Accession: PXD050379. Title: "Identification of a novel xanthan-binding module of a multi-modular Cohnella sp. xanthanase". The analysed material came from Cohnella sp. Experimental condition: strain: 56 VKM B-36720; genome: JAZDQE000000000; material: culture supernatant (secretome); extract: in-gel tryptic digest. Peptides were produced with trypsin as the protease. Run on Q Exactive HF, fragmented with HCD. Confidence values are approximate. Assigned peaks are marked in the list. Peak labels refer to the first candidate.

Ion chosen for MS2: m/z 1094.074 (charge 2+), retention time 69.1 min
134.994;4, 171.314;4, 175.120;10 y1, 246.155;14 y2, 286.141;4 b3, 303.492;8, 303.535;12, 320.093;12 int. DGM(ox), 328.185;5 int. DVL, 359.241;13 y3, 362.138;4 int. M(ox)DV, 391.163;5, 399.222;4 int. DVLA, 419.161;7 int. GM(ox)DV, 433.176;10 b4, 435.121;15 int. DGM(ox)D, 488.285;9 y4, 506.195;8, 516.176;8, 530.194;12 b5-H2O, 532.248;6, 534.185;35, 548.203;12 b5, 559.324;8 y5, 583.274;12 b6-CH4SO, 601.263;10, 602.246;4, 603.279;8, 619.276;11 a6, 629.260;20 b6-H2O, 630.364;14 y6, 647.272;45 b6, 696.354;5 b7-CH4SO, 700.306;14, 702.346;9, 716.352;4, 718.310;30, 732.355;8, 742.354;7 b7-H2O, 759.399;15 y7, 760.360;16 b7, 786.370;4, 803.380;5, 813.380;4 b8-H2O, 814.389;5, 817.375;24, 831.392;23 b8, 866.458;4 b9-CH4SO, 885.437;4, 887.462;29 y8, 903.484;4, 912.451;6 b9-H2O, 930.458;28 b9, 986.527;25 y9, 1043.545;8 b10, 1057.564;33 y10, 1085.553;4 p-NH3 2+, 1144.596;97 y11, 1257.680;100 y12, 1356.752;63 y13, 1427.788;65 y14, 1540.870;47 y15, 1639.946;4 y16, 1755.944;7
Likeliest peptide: IDGM(ox)DVLAVISAVQEAAEIAR
Probability correct: 99%
Modified residues: oxidation on M4 | Chemical formula: C93H159N25O33S | Calculated mass: 2186.1253 Da | Intensity explained: 78% | Protein: Pyruvate dehydrogenase E1 component subunit alpha (pdhA, A0ABT6TG12) | Location: 238-258 | Residues whose order the peaks leave open: I1-G3